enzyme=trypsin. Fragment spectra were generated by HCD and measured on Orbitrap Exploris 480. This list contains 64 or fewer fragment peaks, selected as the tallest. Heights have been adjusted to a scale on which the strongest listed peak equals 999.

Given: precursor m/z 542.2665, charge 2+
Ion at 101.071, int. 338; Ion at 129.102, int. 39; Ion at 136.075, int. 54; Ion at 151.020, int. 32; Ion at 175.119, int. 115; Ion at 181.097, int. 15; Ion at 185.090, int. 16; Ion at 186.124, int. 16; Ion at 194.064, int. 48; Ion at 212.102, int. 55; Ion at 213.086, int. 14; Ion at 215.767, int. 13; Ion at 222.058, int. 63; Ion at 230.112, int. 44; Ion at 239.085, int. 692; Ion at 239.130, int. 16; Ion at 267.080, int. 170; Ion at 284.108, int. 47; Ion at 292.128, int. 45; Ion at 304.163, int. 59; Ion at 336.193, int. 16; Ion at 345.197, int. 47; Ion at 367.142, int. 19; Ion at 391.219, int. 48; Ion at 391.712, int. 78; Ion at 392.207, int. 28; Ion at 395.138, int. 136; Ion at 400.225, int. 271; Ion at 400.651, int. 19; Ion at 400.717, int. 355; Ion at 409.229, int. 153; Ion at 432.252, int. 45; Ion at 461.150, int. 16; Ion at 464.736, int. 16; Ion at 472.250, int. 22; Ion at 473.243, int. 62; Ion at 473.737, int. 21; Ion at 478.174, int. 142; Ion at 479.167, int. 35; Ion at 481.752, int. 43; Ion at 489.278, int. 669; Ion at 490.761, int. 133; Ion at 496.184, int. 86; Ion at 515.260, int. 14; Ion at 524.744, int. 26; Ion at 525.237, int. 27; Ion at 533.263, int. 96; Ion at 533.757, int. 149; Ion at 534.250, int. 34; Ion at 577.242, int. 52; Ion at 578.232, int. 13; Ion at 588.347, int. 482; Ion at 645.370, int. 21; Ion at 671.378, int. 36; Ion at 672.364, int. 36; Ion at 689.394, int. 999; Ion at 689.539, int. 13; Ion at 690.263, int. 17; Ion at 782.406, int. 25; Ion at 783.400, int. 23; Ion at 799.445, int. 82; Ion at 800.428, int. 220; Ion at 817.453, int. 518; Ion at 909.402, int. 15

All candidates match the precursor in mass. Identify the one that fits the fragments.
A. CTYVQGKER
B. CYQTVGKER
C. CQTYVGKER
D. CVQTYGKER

Option: B; peptide: CYQTVGKER. Per candidate, the matched b and y ions number 6 for A, 13 for B, 8 for C and 6 for D.

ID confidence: confident
Annotated peaks: y1 at 175.119; y2 at 304.163; y3 at 432.252; y4 at 489.278; y5 at 588.347; y6 at 689.394; y6²⁺ at 345.197; y7 at 817.453; y7²⁺ at 409.229; y8²⁺ at 490.761; b2 at 267.080; b3 at 395.138; b4 at 496.184; y4-NH3 at 472.250; y6-H2O at 671.378; y6-NH3 at 672.364; y6-H2O²⁺ at 336.193; y7-H2O at 799.445; y7-NH3 at 800.428; y7-H2O²⁺ at 400.225; y7-NH3²⁺ at 400.717; y8-H2O²⁺ at 481.752; b4-H2O at 478.174; b5-H2O at 577.242; b5-NH3 at 578.232; a2 at 239.085; a3 at 367.142; precursor-H2O²⁺ at 533.263; precursor-NH3²⁺ at 533.757; internal GK at 186.124; internal QT-H2O at 212.102; internal QT at 230.112; internal YQ at 292.128; imm Q at 101.071; imm Y at 136.075